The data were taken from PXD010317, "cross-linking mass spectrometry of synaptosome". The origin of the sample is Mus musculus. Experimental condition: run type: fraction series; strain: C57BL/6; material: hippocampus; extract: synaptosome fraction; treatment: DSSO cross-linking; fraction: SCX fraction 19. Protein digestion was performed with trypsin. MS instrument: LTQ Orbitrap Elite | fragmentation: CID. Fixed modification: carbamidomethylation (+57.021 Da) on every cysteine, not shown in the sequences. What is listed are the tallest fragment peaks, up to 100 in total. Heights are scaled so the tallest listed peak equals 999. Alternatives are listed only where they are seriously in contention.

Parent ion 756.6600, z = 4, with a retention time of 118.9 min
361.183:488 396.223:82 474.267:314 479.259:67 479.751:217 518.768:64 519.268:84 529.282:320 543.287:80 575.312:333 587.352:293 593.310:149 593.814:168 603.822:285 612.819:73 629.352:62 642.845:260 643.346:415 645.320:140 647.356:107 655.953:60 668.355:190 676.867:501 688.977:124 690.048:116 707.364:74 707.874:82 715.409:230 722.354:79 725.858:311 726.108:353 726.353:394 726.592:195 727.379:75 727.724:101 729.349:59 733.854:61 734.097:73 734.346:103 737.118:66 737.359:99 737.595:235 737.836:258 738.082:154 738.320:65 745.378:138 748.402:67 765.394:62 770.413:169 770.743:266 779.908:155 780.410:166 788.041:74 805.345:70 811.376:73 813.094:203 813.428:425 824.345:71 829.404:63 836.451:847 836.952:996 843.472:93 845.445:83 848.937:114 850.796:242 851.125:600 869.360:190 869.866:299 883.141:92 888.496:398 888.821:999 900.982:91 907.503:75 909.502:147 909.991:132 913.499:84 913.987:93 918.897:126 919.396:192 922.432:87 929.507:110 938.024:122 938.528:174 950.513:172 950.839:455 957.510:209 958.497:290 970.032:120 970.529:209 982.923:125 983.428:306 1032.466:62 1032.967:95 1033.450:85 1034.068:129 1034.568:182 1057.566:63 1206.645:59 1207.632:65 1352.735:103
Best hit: ATHHPAPGPGLLGPPSAIPGLQNQQLLGER
Match probability: 99%
Alternatives: none found
Mods: none
Formula: C134H215N41O39
Calculated monoisotopic mass: 3022.6101 Da
Bond coverage: 15 of 29
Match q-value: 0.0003
Precursor neutral mass: 3022.611 Da
Residues whose order the peaks leave open: A1-L11, P14-A17, P19-G20
Peaks accounted for: b18 2+ isotope = 836.95, b18 2+ = 836.45, b26 3+ isotope = 851.13, y12 2+ = 676.87, y3 = 361.18, b29 3+ isotope = 950.84, b25 3+ isotope = 813.43, b14-H2O 2+ = 643.35, b27 3+ = 888.50, b12 2+ = 575.31, y4 = 474.27, y5 = 587.35, b13 2+ = 603.82, b24 3+ isotope = 770.74, b26 3+ = 850.80, y6 = 715.41, y8 = 957.51, b21 2+ isotope = 970.53, b25 3+ = 813.09, y12-NH3 2+ = 668.36, b22 2+ isotope = 1034.57, y18 2+ isotope = 938.53, b29 3+ = 950.51, b24 3+ = 770.41, b17 2+ isotope = 780.41, b17 2+ = 779.91, y17 2+ = 909.50, b22 2+ = 1034.07, y18 2+ = 938.02, b21 2+ = 970.03, y18-NH3 2+ = 929.51, y12 = 1352.74, b23 3+ = 727.72, y7 = 843.47, y17-NH3 2+ = 900.98, b20 2+ = 913.50, internal PGLQ = 396.22, y9 2+ = 543.29, b28 3+ = 907.50, y8 2+ = 479.26, b11 2+ = 518.77, b13 = 1206.65